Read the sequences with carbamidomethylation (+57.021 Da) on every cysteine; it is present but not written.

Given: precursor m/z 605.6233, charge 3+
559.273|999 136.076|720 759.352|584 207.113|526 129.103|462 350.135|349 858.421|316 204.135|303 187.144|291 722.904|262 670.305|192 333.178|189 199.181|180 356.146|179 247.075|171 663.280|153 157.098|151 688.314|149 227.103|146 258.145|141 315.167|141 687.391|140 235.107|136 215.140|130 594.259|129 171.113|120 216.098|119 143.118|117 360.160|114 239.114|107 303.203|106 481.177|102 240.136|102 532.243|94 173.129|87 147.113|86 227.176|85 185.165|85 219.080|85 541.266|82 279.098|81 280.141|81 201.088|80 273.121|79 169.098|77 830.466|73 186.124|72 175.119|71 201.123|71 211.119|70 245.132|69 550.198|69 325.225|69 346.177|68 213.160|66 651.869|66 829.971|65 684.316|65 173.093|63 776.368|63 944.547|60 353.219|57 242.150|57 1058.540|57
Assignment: AYDMIYSIVAEPEEGK
ID confidence: near certain
Other contenders: nothing close
Modified residues: none
Molecular formula: C81H123N17O28S
Monoisotopic mass: 1813.8444 Da
Mass error: +2.0 ppm
Cleavages seen: 12 of 15
Source protein: Polyribonucleotide nucleotidyltransferase (pnp, A1B5P9)
Position in protein: 612-627
Species: Paracoccus denitrificans
Fragment ions: 147.113 y1, 204.135 y2, 333.178 y3, 559.273 y5, 280.141 y5++, 688.314 y6, 759.352 y7, 858.421 y8, 1058.540 y10, 235.107 b2, 350.135 b3, 481.177 b4, 594.259 b5, 129.103 y1-H2O, 186.124 y2-H2O, 315.167 y3-H2O, 541.266 y5-H2O, 670.305 y6-H2O, 207.113 a2, 143.118 int(VA-CO), 171.113 int(VA), 173.093 int(AE-CO), 173.129 int(SI-CO), 185.165 int(IV-CO), 201.088 int(AE), 201.123 int(SI), 213.160 int(IV), 219.080 int(DM-CO), 227.103 int(EP), 245.132 int(MI), 247.075 int(DM), 279.098 int(YD), 356.146 int(EPE), 360.160 int(DMI), 136.076 imm(Y)

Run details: Sample source (organism): Paracoccus denitrificans PD1222. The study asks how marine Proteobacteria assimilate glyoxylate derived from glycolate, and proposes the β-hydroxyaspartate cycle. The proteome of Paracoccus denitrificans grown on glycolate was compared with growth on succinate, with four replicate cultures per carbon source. Sample conditions: strain: PD1222; material: cells; time: mid-exponential phase; extract: SDS lysate, tryptic peptides (SP3). Digestion of the proteins employed trypsin. The measurements were made on Q Exactive.